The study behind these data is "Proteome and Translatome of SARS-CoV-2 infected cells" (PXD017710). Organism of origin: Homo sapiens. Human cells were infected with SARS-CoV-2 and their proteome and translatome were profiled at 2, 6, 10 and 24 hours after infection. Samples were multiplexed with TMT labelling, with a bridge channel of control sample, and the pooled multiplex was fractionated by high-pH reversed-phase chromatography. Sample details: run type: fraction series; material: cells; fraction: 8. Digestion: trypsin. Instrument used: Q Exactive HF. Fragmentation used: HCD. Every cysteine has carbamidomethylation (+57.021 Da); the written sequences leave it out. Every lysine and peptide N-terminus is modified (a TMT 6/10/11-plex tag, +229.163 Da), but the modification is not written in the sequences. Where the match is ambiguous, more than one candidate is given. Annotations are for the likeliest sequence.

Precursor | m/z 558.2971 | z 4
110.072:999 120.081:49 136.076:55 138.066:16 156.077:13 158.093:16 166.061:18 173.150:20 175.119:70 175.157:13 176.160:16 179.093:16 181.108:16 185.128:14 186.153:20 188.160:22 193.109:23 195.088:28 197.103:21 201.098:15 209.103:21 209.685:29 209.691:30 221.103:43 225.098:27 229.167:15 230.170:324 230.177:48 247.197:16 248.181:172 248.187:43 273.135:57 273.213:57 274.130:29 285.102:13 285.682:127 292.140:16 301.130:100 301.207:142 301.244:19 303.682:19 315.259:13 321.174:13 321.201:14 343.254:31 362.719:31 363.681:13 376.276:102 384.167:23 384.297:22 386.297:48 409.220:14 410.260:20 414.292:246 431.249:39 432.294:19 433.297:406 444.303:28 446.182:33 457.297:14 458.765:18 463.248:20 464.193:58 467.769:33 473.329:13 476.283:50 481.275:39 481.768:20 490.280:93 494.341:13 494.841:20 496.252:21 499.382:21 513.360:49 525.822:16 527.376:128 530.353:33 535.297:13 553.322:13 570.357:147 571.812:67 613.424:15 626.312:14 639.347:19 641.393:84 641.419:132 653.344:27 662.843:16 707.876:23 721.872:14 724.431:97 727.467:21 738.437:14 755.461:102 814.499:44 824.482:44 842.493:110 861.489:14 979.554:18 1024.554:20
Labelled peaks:
110.072 → imm. H
136.076 → imm. Y
181.108 → int. AH-CO
195.088 → int. HG
197.103 → int. SH-CO
209.103 → int. AH
225.098 → int. SH
230.170 → cleaved tag
273.135 → int. HY-CO
273.213 → a1
285.102 → int. HM(ox)
285.682 → y3^2+
301.130 → int. HY
301.207 → b1
321.201 → y4^2+
376.276 → y1
386.297 → a2
414.292 → b2
431.249 → y6-CH4SO^2+
433.297 → y2
463.248 → y6^2+
464.193 → int. HYY
481.275 → b7-H2O^2+
481.768 → b7-NH3^2+
490.280 → b7^2+
499.382 → a3
527.376 → b3
570.357 → y3
571.812 → b8^2+
613.424 → a4
626.312 → y8^2+
641.393 → y4
641.419 → b4
653.344 → b9^2+
721.872 → b10^2+
724.431 → y5-CH4SO
727.467 → a5
738.437 → b5-NH3
755.461 → b5
814.499 → a6
824.482 → b6-H2O
842.493 → b6
861.489 → y6-CH4SO
979.554 → b7
1024.554 → y7-CH4SO
Potential peptides:
  ALLNNSHYYHM(ox)AHGK: very high
Mods: oxidation on M11; Formula: C94[13C]8H154N26[15N]2O26S; Mass error: +3.3 ppm; Bond coverage: 14 of 14; Source protein: Dihydrolipoyl dehydrogenase, mitochondrial (DLD, P09622); Protein positions: 90-104; Observed mass: 2229.159 Da